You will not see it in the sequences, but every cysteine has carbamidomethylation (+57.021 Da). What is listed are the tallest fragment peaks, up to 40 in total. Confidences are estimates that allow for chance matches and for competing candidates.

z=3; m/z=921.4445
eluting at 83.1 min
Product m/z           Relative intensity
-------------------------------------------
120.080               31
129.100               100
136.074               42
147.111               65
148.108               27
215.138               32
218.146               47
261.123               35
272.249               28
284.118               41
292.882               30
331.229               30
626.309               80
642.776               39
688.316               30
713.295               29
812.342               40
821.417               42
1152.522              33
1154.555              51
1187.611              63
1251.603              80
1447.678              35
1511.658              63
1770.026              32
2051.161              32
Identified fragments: 147.111 [y1 +K], 218.146 [y2 +A], 331.229 [y3 +L], 821.417 [y7], 1154.555 [y10 +GEF], 626.309 [y11(2+) +P], 1251.603 [y23(2+)], 261.123 [b2 +LM[Oxidation]], 713.295 [b6], 812.342 [b7 +V], 1511.658 [b14], 129.100 [y1-18], 1187.611 [y11-64], 1447.678 [b14-64], 284.118 [int(PGE)], 120.080 [imm(F)]
Leading candidate: LM[Oxidation]EGEHVGPFNLGNPGEFTM[Oxidation]LELAK
Certainty: 0.90
Modifications: oxidation on M2 and oxidation on M20
Elemental formula: C122H188N30O39S2
Calculated mass: 2761.3091 Da
Mass error: +0.9 ppm
Share of listed intensity explained: 72%
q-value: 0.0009
Measured neutral mass: 2761.312 Da
Stretches of unproven order: L1-M2, E3-H6, G8-N14, G16-F18, T19-E22

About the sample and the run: Organism of origin: Arabidopsis thaliana. The proteins were cleaved with trypsin. Spectra were recorded on Orbitrap Exploris 480 using HCD fragmentation.